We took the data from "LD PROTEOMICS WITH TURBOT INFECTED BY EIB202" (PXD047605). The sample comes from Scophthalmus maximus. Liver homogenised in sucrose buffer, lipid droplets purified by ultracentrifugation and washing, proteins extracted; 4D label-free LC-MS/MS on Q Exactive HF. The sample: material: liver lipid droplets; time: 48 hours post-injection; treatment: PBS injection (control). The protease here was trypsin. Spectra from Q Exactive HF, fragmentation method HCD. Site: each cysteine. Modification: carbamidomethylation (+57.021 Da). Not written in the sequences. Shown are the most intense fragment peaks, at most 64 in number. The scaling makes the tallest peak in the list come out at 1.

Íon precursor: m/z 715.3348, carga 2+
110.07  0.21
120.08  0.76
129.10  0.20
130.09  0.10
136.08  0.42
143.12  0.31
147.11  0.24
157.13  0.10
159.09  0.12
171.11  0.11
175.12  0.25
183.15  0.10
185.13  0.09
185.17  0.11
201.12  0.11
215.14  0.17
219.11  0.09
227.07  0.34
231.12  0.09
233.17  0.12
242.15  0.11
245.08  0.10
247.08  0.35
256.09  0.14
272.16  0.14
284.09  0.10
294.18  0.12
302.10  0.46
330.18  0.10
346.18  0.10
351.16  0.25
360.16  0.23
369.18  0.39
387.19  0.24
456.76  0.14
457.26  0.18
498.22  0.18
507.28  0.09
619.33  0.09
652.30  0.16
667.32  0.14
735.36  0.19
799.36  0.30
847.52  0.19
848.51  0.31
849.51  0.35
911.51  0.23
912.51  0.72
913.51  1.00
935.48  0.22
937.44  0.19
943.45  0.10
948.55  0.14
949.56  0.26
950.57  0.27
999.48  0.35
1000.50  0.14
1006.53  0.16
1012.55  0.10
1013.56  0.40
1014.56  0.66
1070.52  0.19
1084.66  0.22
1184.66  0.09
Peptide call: MDLASLFCM[Oxidation]IGR
Estimated probability: 0.99
Modified residues: oxidation on M9 | Mass error: -0.9 ppm | Intensity explained: 20% | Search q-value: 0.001
Fragment ions: {"120.08": "immonium F", "175.12": "y1", "247.08": "b2", "360.16": "b3", "652.30": "y5", "735.36": "y6-CH4SO", "799.36": "y6", "935.48": "y8-CH4SO", "999.48": "y8", "1070.52": "y9"}